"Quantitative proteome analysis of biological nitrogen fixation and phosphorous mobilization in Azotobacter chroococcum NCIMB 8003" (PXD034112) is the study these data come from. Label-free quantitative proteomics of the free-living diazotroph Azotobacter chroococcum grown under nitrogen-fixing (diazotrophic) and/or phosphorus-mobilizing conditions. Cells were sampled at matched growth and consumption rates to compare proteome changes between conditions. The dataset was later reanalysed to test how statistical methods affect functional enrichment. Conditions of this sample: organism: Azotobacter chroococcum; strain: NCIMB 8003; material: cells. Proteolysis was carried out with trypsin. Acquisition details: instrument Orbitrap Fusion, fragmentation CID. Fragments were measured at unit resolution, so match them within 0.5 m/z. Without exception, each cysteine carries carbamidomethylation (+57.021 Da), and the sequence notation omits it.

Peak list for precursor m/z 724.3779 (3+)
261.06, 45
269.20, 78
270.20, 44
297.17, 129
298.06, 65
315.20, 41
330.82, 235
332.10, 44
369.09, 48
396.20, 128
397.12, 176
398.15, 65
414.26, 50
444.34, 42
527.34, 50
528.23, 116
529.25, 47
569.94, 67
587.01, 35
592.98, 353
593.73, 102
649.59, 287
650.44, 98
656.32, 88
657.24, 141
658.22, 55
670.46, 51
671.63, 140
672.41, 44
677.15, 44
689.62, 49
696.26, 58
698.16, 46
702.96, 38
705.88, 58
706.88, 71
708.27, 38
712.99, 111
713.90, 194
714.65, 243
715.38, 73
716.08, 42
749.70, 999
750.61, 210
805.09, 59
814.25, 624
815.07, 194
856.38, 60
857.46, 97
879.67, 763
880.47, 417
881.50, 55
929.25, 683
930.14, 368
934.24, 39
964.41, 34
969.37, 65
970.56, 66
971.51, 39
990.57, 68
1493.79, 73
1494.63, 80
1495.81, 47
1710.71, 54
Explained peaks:
m/z 444.34: y3
m/z 330.82: y5^2
m/z 592.98: y10^2
m/z 649.59: y11^2
m/z 713.90: y12^2
m/z 749.70: y13^2
m/z 814.25: y14^2
m/z 879.67: y15^2
m/z 929.25: y16^2
m/z 315.20: b2
m/z 414.26: b3
m/z 805.09: y14-H2O^2
m/z 297.17: b2-H2O
m/z 396.20: b3-H2O
m/z 397.12: b3-NH3
m/z 527.34: b4-H2O
m/z 528.23: b4-NH3
m/z 656.32: b5-H2O
m/z 657.24: b5-NH3
m/z 856.38: b7-H2O
m/z 857.46: b7-NH3
m/z 969.37: b8-H2O
m/z 970.56: b8-NH3
m/z 1493.79: b13-H2O
m/z 398.15: b3-NH3 M+1
m/z 529.25: b4-NH3 M+1
m/z 658.22: b5-NH3 M+1
m/z 971.51: b8-NH3 M+1
Interpretation: QWVMEAELPAQLDTDIRR
Posterior probability: 0.99
PTMs: none; Theoretical neutral mass: 2170.0841 Da; Intensity explained: 63%; Backbone bonds with an ion: 9 of 17; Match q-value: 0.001